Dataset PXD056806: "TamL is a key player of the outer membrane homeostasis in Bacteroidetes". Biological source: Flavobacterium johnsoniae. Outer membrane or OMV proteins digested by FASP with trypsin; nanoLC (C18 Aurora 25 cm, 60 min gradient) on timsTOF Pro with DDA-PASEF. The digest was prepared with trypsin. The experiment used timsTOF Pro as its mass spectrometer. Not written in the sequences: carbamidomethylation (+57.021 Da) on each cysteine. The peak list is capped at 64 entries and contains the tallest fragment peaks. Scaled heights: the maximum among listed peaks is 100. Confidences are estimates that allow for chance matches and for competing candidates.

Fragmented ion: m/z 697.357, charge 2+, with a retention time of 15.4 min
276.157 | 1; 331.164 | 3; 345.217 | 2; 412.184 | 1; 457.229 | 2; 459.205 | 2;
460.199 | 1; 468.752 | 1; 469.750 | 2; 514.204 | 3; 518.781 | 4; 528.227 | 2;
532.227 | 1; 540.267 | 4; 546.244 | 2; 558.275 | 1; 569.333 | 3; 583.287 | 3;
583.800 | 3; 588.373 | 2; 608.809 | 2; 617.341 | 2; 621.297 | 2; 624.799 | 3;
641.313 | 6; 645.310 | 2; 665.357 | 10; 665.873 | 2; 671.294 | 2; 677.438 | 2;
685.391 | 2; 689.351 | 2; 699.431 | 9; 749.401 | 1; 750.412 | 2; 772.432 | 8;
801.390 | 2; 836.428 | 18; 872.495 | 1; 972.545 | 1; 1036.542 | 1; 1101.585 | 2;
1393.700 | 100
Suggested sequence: LDETVSKM(+15.99)EAVR
Confidence: 0.99
Modified residues: oxidation on M8; Elemental formula: C57H100N16O22S; Theoretical neutral mass: 1392.6919 Da; Matched intensity: 70%; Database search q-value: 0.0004; Neutral mass: 1392.699 Da
Fragment ions:
276.157 | 1 ?; 331.164 | 3 ?; 345.217 | 2 ?; 412.184 | 1 ?; 457.229 | 2 ?; 459.205 | 2 b4;
460.199 | 1 ?; 468.752 | 1 ?; 469.750 | 2 ?; 514.204 | 3 ?; 518.781 | 4 y9++; 528.227 | 2 ?;
532.227 | 1 ?; 540.267 | 4 b5-H2O; 546.244 | 2 ?; 558.275 | 1 b5; 569.333 | 3 ?; 583.287 | 3 y10++;
583.800 | 3 ?; 588.373 | 2 ?; 608.809 | 2 ?; 617.341 | 2 ?; 621.297 | 2 y5; 624.799 | 3 ?;
641.313 | 6 ?; 645.310 | 2 b6; 665.357 | 10 precursor-CH4SO++; 665.873 | 2 ?; 671.294 | 2 ?; 677.438 | 2 ?;
685.391 | 2 ?; 689.351 | 2 ?; 699.431 | 9 ?; 749.401 | 1 y6; 750.412 | 2 ?; 772.432 | 8 y7-CH4SO;
801.390 | 2 ?; 836.428 | 18 y7; 872.495 | 1 ?; 972.545 | 1 y9-CH4SO; 1036.542 | 1 y9; 1101.585 | 2 y10-CH4SO;
1393.700 | 100 precursor